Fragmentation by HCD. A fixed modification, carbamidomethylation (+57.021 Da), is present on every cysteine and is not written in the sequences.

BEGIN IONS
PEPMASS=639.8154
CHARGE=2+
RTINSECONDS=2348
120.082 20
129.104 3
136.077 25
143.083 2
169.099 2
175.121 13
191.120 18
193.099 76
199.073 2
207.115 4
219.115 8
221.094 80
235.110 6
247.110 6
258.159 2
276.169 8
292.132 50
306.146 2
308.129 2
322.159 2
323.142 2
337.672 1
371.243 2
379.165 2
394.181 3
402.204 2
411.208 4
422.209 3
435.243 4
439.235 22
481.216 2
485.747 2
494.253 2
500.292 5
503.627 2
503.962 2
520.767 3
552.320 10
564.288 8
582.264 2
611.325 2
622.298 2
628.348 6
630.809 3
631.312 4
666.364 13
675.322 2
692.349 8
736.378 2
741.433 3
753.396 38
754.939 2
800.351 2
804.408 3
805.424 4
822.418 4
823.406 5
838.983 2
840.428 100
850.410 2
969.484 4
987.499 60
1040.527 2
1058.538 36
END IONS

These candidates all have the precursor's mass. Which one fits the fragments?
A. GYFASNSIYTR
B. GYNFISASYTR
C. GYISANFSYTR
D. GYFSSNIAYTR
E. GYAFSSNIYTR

E, i.e. GYAFSSNIYTR. How many b and y ions does each candidate match? 8 for A, 5 for B, 5 for C, 5 for D and 12 for E.

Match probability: 99%
Identified fragments:
175.12,y1
276.17,y2
439.24,y3
552.32,y4
666.36,y5
753.40,y6
840.43,y7
987.50,y8
494.25,y8++
1058.54,y9
221.09,b2
292.13,b3
258.16,y2-H2O
422.21,y3-NH3
822.42,y7-H2O
823.41,y7-NH3
969.48,y8-H2O
1040.53,y9-H2O
520.77,y9-H2O++
193.10,a2
630.81,parent-H2O++
191.12,AF-CO internal
207.12,YA-CO internal
219.12,AF internal
235.11,YA internal
306.15,AFS internal
402.20,SSNI internal
120.08,immonium F
136.08,immonium Y
631.31,parent-H2O++ isotope